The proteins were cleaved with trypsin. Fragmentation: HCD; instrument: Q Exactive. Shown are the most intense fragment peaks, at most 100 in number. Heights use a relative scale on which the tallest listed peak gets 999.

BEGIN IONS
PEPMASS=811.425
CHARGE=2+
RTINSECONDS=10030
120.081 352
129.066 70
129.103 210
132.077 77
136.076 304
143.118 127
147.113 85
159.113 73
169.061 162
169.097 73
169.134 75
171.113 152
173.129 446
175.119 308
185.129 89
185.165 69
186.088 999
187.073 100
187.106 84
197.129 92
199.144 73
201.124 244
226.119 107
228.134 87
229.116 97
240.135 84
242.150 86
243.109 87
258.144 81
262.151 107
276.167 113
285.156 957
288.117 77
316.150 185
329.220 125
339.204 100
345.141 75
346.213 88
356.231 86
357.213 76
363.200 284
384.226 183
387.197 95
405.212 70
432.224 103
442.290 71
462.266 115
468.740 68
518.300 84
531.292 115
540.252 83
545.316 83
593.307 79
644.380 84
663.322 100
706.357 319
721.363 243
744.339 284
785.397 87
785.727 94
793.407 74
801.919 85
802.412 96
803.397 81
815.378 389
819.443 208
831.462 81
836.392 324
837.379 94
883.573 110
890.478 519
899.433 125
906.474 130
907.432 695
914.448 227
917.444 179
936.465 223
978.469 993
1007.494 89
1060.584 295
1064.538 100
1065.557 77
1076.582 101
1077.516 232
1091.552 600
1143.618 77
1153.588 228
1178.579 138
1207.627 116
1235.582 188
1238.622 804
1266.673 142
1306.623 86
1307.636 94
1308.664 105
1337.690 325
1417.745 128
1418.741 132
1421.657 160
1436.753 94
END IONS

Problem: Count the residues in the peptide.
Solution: The peptide has 15 residues.

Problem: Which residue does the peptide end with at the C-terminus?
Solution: R, that is, arginine.

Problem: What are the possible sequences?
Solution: GQVVFLAADQMVTSR - 99%

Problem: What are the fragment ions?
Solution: 175.119 y1 +R, 262.151 y2 +S, 363.200 y3 +T, 462.266 y4 +V, 593.307 y5 +M, 721.363 y6 +Q, 836.392 y7 +D, 907.432 y8 +A, 978.469 y9 +A, 1091.552 y10 +L, 1238.622 y11 +F, 1337.690 y12 +V, 1436.753 y13 +V, 186.088 b2 +GQ, 285.156 b3 +V, 384.226 b4 +V, 531.292 b5 +F, 644.380 b6 +L, 1418.741 y13-H2O, 169.061 b2-NH3, 356.231 a4, 802.412 p-H2O 2+, 173.129 VT-CO internal, 185.129 LA internal, 187.073 AD internal, 199.144 VV internal, 201.124 VT internal, 228.134 QV internal, 346.213 VVF internal, 120.081 immonium F